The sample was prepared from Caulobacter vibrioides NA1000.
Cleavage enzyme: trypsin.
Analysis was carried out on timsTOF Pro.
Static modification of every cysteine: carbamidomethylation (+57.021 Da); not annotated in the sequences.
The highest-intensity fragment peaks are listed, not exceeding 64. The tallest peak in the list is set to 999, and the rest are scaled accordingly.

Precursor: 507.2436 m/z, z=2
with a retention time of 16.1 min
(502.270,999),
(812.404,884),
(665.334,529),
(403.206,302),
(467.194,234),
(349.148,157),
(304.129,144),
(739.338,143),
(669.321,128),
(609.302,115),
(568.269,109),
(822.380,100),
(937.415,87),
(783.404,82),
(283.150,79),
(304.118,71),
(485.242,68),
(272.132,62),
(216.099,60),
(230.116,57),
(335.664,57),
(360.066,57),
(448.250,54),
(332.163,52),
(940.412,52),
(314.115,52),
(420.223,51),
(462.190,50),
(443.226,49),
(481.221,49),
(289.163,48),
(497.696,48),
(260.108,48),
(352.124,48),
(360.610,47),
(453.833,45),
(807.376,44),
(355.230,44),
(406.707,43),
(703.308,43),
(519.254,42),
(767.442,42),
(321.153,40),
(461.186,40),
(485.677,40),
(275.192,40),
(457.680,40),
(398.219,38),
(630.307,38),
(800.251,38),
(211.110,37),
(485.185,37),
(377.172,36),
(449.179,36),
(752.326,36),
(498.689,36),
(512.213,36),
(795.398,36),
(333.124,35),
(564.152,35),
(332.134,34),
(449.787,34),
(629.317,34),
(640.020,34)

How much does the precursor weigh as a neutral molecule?
Applying (m/z − 1.00728) × 2 yields 1012.473 Da.

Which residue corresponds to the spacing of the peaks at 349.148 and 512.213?
Measured gap 163.065 versus residue mass 163.063: a match to tyrosine (Y).

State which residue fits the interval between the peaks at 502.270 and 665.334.
Taking the difference yields 163.064, in agreement with tyrosine (Y), residue mass 163.063.

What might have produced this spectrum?
1. SNFYVNNR: secure

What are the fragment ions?
mz,ion
272.132,y2-NH3+
289.163,y2+
321.153,a3+
349.148,b3+
403.206,y3+
406.707,y6++
485.242,y4-NH3+
502.270,y4+
512.213,b4+
665.334,y5+
812.404,y6+

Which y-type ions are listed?
y2, y3, y4, y5 and y6.

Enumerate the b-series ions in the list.
b3 and b4.